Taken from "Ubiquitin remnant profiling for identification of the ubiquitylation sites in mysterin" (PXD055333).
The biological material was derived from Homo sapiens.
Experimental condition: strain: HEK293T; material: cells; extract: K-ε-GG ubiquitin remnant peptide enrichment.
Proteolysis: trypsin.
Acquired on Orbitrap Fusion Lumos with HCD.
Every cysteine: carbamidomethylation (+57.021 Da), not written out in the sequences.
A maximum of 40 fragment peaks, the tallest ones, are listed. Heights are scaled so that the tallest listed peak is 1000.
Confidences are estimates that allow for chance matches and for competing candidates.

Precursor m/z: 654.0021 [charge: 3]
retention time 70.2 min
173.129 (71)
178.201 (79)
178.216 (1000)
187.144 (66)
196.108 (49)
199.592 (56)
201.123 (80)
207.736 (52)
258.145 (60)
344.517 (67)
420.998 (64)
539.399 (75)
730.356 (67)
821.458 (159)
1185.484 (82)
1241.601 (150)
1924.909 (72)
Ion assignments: 730.356 is y(6); 1241.601 is y(11); 201.123 is b(2); 173.129 is a(2)
Ranking:
* SLIYK[+114.0429]PLDGEWGTNPR (0.60)